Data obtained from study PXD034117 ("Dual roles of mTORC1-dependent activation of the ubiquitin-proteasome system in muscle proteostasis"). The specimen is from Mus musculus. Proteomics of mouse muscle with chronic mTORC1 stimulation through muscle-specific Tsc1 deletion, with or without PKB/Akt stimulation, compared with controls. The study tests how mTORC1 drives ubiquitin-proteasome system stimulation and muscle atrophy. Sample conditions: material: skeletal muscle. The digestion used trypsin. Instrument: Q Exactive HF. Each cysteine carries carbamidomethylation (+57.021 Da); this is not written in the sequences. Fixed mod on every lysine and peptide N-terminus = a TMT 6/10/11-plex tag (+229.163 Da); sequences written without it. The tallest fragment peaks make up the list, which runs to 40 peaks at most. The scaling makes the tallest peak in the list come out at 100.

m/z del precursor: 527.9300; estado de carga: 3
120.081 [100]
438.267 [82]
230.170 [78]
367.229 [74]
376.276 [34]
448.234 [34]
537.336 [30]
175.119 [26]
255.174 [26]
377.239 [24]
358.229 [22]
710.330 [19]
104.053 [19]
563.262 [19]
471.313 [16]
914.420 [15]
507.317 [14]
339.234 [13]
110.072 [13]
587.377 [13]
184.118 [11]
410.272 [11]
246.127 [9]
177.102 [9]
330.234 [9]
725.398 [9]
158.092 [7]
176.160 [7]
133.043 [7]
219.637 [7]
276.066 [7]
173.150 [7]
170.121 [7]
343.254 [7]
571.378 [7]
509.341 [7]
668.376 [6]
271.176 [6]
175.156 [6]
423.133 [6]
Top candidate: HAVMGFFDCLR
Certainty: good, 90%
PTMs: only the fixed ones
Calculated monoisotopic mass: 1580.7795 Da
Matched intensity: 74%
Backbone bonds with an ion: 9 of 10
Protein match: Dehydrogenase/reductase SDR family member 7C (Dhrs7c, Q8CHS7)
Fragment ions: immonium M (104.053); immonium H (110.072); immonium F (120.081); immonium C(cam) (133.043); y1-NH3+ (158.092); y1+ (175.119); b1++ (184.118); b2++ (219.637); whole tag (230.170); y2-NH3+ (271.176); internal DC (276.066); a1+ (339.234); b1+ (367.229); a2+ (410.272); internal FDC (423.133); b2+ (438.267); y3+ (448.234); a3+ (509.341); b3+ (537.336); y4+ (563.262); b4+ (668.376); y5+ (710.330); b5+ (725.398); y7+ (914.420)